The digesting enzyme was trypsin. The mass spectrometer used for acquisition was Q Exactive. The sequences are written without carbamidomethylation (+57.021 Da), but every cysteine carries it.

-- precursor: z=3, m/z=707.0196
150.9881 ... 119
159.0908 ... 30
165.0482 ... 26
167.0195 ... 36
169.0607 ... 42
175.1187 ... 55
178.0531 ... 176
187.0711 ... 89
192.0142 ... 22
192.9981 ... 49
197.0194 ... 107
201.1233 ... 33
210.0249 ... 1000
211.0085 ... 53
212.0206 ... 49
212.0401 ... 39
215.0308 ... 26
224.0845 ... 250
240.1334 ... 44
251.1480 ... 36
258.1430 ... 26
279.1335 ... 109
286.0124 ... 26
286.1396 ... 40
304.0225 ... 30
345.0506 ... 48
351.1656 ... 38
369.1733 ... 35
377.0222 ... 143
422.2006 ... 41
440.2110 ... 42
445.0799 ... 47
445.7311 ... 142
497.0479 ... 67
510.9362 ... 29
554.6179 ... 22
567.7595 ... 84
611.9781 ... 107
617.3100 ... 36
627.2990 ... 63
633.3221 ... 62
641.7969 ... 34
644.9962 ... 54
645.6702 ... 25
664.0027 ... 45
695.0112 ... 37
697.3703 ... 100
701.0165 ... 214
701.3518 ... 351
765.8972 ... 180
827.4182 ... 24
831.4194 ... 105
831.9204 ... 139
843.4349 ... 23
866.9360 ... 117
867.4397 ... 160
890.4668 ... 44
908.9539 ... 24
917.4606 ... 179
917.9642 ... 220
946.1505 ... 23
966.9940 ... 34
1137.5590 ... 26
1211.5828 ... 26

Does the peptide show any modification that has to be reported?
Negative.

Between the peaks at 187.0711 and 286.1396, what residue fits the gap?
Taking the difference yields 99.0685, in agreement with valine (V), residue mass 99.0684.

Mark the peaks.
159.0908 is immonium W; 169.0607 is b2-H2O+; 175.1187 is y1+; 187.0711 is b2+; 251.1480 is y4-H2O++; 258.1430 is a3+; 286.1396 is b3+; 369.1733 is b4-H2O+; 440.2110 is b5-H2O+; 445.7311 is y7++; 611.9781 is y15+++; 633.3221 is y10++; 644.9962 is y16+++; 664.0027 is y17+++; 697.3703 is y11++; 701.0165 is precursor-H2O+++; 701.3518 is precursor-NH3+++; 765.8972 is y12++; 831.4194 is y13++; 831.9204 is y13++ 13C; 866.9360 is y14++; 867.4397 is y14++ 13C; 908.9539 is y15-NH3++; 917.4606 is y15++; 917.9642 is y15++ 13C; 966.9940 is y16++; 1211.5828 is b11-H2O+

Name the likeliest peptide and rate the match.
* EGVTAMHKLFDWANTSRR: 99%